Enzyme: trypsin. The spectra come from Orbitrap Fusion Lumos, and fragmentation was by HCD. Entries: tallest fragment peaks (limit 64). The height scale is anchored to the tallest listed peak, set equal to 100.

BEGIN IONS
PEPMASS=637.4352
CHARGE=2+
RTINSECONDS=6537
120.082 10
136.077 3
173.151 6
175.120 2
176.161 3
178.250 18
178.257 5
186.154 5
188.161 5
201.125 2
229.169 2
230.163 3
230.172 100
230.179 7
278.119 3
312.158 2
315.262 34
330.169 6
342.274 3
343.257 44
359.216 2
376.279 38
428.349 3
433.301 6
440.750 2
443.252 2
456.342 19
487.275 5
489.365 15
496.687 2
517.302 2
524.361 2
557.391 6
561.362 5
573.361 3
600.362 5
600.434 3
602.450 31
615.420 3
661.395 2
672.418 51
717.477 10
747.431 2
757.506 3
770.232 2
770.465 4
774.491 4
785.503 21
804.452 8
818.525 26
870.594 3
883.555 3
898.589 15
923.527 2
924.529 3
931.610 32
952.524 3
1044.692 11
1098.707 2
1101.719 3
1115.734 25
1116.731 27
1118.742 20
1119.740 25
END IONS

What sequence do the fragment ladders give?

The precursor's neutral mass is 1272.856 Da, given m/z 637.4352 and charge 2+.

y series, read from the C-terminus, starting from water plus a proton (19.018):
y1 376.279: +357.261 = K(+229.16)
y2 489.365: +113.086 = L/I
y3 602.450: +113.085 = L/I
y4 717.477: +115.027 = D
y5 818.525: +101.048 = T
y6 931.610: +113.085 = L/I
Gap from the last y ion to MH+: 342.25 = L/I with the terminal +229.16

b series, N-terminal residue first, counted from a proton (1.007):
b1 343.257: +342.250 = L/I with the terminal +229.16
b2 456.342: +113.085 = L/I
b3 557.391: +101.049 = T
b4 672.418: +115.027 = D
b5 785.503: +113.085 = L/I
b6 898.589: +113.086 = L/I
Gap between the last b ion and the whole peptide (MH+, less water): 357.26 = K(+229.16)

The matching peptide is [TMT6plex]-IITDLLK[TMT6plex]; 1272.842 Da is its calculated mass. The masses do not tell L from I, so that choice is not read from the ladders.

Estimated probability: 90%
Other candidates: [TMT6plex]-ILTDILK[TMT6plex] (10%)
Fragment ions (first sequence): {"230.172": "whole tag", "312.158": "int. ITD-H2O", "315.262": "a1", "330.169": "int. ITD", "343.257": "b1", "376.279": "y1", "428.349": "a2", "443.252": "int. ITDL", "456.342": "b2", "489.365": "y2", "557.391": "b3", "602.450": "y3", "672.418": "b4", "717.477": "y4", "757.506": "a5", "785.503": "b5", "818.525": "y5", "870.594": "a6", "898.589": "b6", "931.610": "y6"}